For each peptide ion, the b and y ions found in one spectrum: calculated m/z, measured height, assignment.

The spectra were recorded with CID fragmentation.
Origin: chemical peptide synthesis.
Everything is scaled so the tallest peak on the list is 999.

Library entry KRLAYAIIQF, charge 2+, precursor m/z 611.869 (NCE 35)
> (285.20 20) = b2
> (294.14 230) = y2
> (398.29 20) = b3
> (407.23 190) = y3
> (408.76 180) = b7 2+
> (465.30 170) = b8 2+
> (469.32 60) = b4
> (520.31 280) = y4
> (529.33 999) = b9 2+
> (547.82 20) = y9 2+
> (591.35 20) = y5
> (632.39 120) = b5
> (703.42 140) = b6
> (754.41 20) = y6
> (816.51 689) = b7
> (929.59 849) = b8
> (938.53 10) = y8
> (1057.65 40) = b9
> (1094.64 20) = y9

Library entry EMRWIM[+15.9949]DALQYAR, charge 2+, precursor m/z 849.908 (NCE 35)
> (716.35 687) = b5
> (721.40 999) = y6
> (785.39 937) = y12 2+
> (836.43 62) = y7
> (978.42 500) = b7

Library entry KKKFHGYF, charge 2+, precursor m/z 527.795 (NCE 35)
> (166.09 400) = y1
> (257.20 100) = b2
> (262.12 10) = y4 2+
> (266.68 50) = b4 2+
> (329.15 110) = y2
> (335.65 30) = y5 2+
> (363.72 60) = b6 2+
> (385.29 80) = b3
> (386.17 70) = y3
> (399.70 30) = y6 2+
> (445.26 999) = b7 2+
> (463.75 310) = y7 2+
> (532.36 30) = b4
> (669.42 410) = b5
> (670.30 440) = y5
> (726.44 310) = b6
> (798.39 430) = y6
> (889.50 110) = b7
> (926.49 480) = y7

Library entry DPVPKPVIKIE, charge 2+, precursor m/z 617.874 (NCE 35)
> (261.14 30) = y2
> (312.16 50) = b3
> (389.24 50) = y3
> (462.30 100) = y8 2+
> (487.81 20) = b9 2+
> (511.83 50) = y9 2+
> (544.35 80) = b10 2+
> (560.36 999) = y10 2+
> (698.44 50) = y6
> (846.51 40) = b8
> (923.59 200) = y8
> (974.60 50) = b9

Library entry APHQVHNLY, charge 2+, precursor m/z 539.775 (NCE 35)
> (295.17 30) = y2
> (392.70 110) = b7 2+
> (409.21 10) = y3
> (449.24 460) = b8 2+
> (455.73 999) = y7 2+
> (504.26 30) = y8 2+
> (546.27 20) = y4
> (645.34 20) = y5
> (670.34 40) = b6
> (773.39 20) = y6
> (784.38 20) = b7
> (910.45 20) = y7

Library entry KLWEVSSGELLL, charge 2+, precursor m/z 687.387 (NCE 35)
> (242.19 20) = b2
> (245.19 70) = y2
> (358.27 20) = y3
> (428.27 50) = b3
> (508.76 20) = b9 2+
> (544.33 10) = y5
> (557.31 140) = b4
> (565.30 340) = b10 2+
> (621.84 999) = b11 2+
> (631.37 50) = y6
> (656.38 460) = b5
> (718.40 200) = y7
> (743.41 80) = b6
> (817.47 60) = y8
> (830.44 30) = b7
> (887.46 10) = b8
> (946.51 30) = y9
> (1016.50 120) = b9
> (1129.59 400) = b10
> (1132.59 20) = y10
> (1242.67 40) = b11

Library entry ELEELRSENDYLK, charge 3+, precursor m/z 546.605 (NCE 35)
> (243.13 10) = b2
> (260.20 10) = y2
> (326.67 40) = y5 2+
> (372.18 20) = b3
> (423.26 10) = y3
> (434.71 40) = y7 2+
> (501.22 10) = b4
> (512.76 999) = y8 2+
> (538.29 50) = y4
> (569.30 500) = y9 2+
> (633.82 569) = y10 2+
> (652.33 200) = y5
> (689.81 70) = b11 2+
> (698.34 170) = y11 2+
> (781.37 20) = y6
> (868.40 80) = y7

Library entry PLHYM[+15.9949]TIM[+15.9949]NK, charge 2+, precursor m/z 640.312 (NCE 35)
> (261.16 53) = y2
> (348.20 105) = b3
> (408.19 88) = y3
> (511.27 70) = b4
> (521.28 35) = y4
> (535.24 999) = y8 2+
> (567.26 35) = b9 2+
> (591.79 105) = y9 2+
> (622.32 210) = y5
> (658.30 35) = b5
> (759.35 35) = b6
> (769.36 88) = y6
> (872.43 88) = b7
> (932.42 298) = y7
> (1019.47 105) = b8
> (1069.48 88) = y8
> (1133.51 35) = b9

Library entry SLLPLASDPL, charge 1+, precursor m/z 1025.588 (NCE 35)
> (411.26 20) = b4
> (502.25 40) = y5
> (524.34 80) = b5
> (595.38 300) = b6
> (682.41 110) = b7
> (712.39 799) = y7
> (797.44 999) = b8
> (825.47 190) = y8
> (894.49 100) = b9

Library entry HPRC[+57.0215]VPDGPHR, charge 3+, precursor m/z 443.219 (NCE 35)
> (156.59 20) = y2 2+
> (175.12 100) = y1
> (233.63 50) = y4 2+
> (235.12 20) = b2
> (276.13 40) = b4 2+
> (312.18 180) = y2
> (325.66 270) = b5 2+
> (339.67 160) = y6 2+
> (374.19 90) = b6 2+
> (391.22 50) = b3
> (409.23 130) = y3
> (431.70 450) = b7 2+
> (460.21 50) = b8 2+
> (466.25 310) = y4
> (469.22 20) = y8 2+
> (508.74 30) = b9 2+
> (547.27 70) = y9 2+
> (551.25 50) = b4
> (577.27 120) = b10 2+
> (581.28 90) = y5
> (595.80 999) = y10 2+
> (650.32 50) = b5
> (678.33 140) = y6
> (777.40 10) = y7
> (862.40 40) = b7

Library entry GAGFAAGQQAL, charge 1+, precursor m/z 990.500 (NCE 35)
> (404.19 30) = b5
> (459.26 50) = y4
> (475.23 50) = b6
> (516.28 60) = y5
> (532.25 30) = b7
> (587.31 200) = y6
> (658.35 160) = y7
> (660.31 190) = b8
> (788.37 509) = b9
> (805.42 60) = y8
> (859.41 999) = b10
> (862.44 210) = y9

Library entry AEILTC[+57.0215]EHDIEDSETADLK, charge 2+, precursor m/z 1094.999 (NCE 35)
> (314.17 30) = b3
> (375.22 80) = y3
> (427.26 30) = b4
> (446.26 60) = y4
> (504.23 50) = y9 2+
> (528.30 50) = b5
> (547.31 200) = y5
> (591.78 10) = b10 2+
> (656.30 10) = b11 2+
> (676.35 80) = y6
> (686.82 70) = y12 2+
> (688.33 40) = b6
> (713.81 20) = b12 2+
> (751.34 20) = y13 2+
> (757.33 40) = b13 2+
> (763.38 939) = y7
> (817.38 80) = b7
> (821.85 40) = b14 2+
> (831.35 180) = y14 2+
> (872.37 140) = b15 2+
> (878.41 380) = y8
> (881.88 609) = y15 2+
> (907.89 30) = b16 2+
> (938.42 619) = y16 2+
> (954.43 330) = b8
> (965.40 170) = b17 2+
> (994.96 849) = y17 2+
> (1007.45 519) = y9
> (1021.95 70) = b18 2+
> (1059.48 40) = y18 2+
> (1069.46 529) = b9
> (1120.54 390) = y10
> (1182.55 549) = b10
> (1235.56 629) = y11
> (1311.59 539) = b11
> (1372.62 709) = y12
> (1426.62 999) = b12
> (1501.67 320) = y13
> (1513.65 130) = b13
> (1642.69 270) = b14
> (1661.70 290) = y14
> (1743.74 90) = b15
> (1762.74 320) = y15
> (1814.77 160) = b16
> (1875.83 50) = y16
> (1929.80 939) = b17

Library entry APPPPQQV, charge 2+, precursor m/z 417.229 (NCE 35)
> (169.10 102) = b2
> (246.14 307) = y2
> (266.15 102) = b3
> (363.20 307) = b4
> (374.20 102) = y3
> (460.26 102) = b5
> (471.26 231) = y4
> (568.31 128) = y5
> (588.31 666) = b6
> (665.36 179) = y6
> (716.37 999) = b7

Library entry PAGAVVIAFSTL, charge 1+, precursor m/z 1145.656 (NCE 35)
> (396.22 120) = b5
> (467.25 120) = y4
> (495.29 350) = b6
> (538.29 20) = y5
> (608.38 420) = b7
> (651.37 110) = y6
> (679.41 669) = b8
> (750.44 50) = y7
> (826.48 999) = b9
> (849.51 370) = y8
> (913.51 689) = b10
> (977.57 50) = y10
> (1014.56 649) = b11
> (1048.60 30) = y11